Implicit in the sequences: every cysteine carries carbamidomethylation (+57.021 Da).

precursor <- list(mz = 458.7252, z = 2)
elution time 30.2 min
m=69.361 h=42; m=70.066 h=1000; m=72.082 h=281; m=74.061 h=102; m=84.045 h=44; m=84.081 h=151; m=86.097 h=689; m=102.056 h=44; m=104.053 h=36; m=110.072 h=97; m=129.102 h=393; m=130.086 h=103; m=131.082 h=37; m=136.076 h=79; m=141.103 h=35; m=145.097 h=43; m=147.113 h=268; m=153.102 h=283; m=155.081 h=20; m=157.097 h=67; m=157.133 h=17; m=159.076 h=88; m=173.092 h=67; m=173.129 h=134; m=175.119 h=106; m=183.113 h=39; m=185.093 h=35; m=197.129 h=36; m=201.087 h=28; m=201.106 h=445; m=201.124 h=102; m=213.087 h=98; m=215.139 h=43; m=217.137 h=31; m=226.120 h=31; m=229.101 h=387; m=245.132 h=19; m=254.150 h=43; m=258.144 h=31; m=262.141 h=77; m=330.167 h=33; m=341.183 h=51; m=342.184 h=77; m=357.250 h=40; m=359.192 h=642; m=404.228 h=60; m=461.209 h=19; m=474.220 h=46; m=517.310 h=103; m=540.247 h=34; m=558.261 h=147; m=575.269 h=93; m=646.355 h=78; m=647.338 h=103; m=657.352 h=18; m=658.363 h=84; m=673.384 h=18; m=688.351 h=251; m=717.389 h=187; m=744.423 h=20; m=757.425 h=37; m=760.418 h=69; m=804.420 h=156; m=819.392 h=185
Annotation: y_1 (147.113); y_2 (262.141); y_3 (359.192); y_4 (474.220); y_5 (575.269); y_6 (688.351); y_7 (819.392); b_2 (229.101); b_3 (342.184); b_5 (558.261); y_1-H2O (129.102); y_1-NH3 (130.086); y_3-H2O (341.183); b_5-H2O (540.247); a_2 (201.106); DP-CO internal (185.093); LT-H2O internal (197.129); DP internal (213.087); LT internal (215.139); ML-CO internal (217.137); ML internal (245.132); LTD internal (330.167); MLTD internal (461.209); imm P (70.066); imm T (74.061); imm K-NH3 (84.081); imm L/I (86.097); imm M (104.053)
Sequence: PMLTDPDK
Estimated confidence: firm
Modifications: none | Chemical formula: C39H65N9O14S | Mass error: -1.4 ppm | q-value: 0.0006

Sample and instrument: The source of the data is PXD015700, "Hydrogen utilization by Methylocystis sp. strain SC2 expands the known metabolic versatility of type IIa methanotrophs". Species sampled: Methylocystis hydrogenophila. Conditions of this sample: strain: SC2; material: cells. The protease used was trypsin. Mass spectrometer: Q Exactive.